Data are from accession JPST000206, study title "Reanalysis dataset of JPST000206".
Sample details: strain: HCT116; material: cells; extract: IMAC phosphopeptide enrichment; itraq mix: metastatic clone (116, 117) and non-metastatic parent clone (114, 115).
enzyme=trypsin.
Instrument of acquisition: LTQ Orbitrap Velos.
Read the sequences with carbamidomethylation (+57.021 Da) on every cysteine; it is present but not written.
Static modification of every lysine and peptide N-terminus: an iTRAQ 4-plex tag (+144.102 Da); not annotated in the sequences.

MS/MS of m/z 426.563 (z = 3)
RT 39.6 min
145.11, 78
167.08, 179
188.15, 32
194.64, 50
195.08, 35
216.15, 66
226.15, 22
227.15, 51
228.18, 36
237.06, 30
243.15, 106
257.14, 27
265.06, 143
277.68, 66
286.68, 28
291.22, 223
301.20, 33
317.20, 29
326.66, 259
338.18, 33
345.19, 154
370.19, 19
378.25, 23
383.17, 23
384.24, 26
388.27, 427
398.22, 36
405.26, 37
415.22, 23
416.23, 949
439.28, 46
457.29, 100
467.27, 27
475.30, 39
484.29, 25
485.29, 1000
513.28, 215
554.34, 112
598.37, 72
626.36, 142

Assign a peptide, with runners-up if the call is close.
AEAPLPS[+79.9663]PK - 0.99

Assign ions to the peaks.
cleaved tag (145.11), a1+ (188.15), y2++ (194.64), b1+ (216.15), internal PS[+79.9663]-CO (237.06), internal PS[+79.9663] (265.06), y4-H3PO4++ (277.68), y1+ (291.22), a2+ (317.20), y4++ (326.66), b2+ (345.19), y2+ (388.27), b3-H2O+ (398.22), b3+ (416.23), y3-H3PO4+ (457.29), a4+ (485.29), b4+ (513.28), y4-H3PO4+ (554.34), a5+ (598.37), b5+ (626.36)

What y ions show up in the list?
y1, y2 and y4.